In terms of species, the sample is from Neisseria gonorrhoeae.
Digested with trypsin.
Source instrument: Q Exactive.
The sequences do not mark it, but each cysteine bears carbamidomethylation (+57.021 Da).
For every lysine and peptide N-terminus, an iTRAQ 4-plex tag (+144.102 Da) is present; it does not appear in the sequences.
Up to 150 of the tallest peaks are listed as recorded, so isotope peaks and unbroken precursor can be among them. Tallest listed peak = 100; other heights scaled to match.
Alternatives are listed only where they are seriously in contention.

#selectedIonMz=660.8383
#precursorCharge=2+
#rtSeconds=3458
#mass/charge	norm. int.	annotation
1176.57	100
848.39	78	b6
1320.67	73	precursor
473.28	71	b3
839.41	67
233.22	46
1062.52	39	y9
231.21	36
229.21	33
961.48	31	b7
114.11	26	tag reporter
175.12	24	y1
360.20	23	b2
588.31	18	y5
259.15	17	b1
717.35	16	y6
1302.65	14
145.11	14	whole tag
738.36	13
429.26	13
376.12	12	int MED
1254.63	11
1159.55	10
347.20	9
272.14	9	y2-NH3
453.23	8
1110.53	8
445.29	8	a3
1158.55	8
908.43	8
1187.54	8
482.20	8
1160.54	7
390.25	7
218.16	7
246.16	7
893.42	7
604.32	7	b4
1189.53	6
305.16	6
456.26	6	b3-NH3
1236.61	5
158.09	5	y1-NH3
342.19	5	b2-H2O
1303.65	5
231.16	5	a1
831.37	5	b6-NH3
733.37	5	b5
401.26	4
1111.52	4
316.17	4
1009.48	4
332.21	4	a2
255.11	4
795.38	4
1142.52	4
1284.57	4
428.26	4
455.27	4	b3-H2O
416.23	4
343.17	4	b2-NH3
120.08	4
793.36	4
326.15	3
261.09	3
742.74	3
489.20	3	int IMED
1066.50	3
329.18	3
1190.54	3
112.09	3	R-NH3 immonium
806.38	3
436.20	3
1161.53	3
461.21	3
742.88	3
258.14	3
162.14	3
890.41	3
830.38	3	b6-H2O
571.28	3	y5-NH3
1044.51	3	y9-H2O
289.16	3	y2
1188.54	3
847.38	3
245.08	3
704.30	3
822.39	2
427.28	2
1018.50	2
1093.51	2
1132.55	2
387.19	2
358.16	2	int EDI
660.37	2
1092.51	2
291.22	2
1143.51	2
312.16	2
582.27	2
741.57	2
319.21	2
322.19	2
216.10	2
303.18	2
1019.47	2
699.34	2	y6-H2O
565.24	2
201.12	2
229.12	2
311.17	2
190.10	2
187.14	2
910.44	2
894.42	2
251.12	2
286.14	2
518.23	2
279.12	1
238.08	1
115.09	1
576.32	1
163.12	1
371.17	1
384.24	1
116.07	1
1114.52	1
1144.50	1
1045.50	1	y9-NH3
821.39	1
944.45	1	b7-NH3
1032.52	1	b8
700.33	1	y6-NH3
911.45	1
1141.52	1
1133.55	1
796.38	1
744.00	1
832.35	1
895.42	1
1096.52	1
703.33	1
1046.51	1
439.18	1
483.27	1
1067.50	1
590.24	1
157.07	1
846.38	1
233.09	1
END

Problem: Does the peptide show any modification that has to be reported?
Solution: No.

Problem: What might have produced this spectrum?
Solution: NTIMEDIANR
Probability: 99%